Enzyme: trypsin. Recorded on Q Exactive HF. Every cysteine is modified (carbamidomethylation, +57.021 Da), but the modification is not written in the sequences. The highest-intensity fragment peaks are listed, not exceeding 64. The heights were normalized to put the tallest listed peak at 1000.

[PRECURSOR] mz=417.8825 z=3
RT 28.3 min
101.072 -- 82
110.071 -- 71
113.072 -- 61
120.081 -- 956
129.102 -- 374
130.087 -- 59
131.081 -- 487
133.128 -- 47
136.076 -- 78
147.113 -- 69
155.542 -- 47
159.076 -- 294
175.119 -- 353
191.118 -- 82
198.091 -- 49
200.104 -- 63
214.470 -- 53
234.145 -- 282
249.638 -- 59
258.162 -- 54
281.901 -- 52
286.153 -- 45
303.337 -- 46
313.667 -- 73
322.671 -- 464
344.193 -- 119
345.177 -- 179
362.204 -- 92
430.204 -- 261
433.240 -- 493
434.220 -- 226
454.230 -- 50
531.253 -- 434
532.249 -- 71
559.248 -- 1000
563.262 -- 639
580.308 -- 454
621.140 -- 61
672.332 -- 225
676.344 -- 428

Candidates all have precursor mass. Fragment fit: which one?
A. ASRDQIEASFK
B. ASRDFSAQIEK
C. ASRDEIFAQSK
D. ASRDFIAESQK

C
For the b and y ions, the match counts are 3 for A, 3 for B, 9 for C and 4 for D.

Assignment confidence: confident, 99%
Peak assignments: 147.11 y_1+ | 234.15 y_2+ | 362.20 y_3+ | 433.24 y_4+ | 580.31 y_5+ | 159.08 b_2+ | 430.20 b_4+ | 559.25 b_5+ | 672.33 b_6+ | 129.10 y_1-H2O+ | 130.09 y_1-NH3+ | 344.19 y_3-H2O+ | 345.18 y_3-NH3+ | 131.08 a_2+ | 531.25 a_5+ | 200.10 internal AQ | 101.07 immonium Q | 120.08 immonium F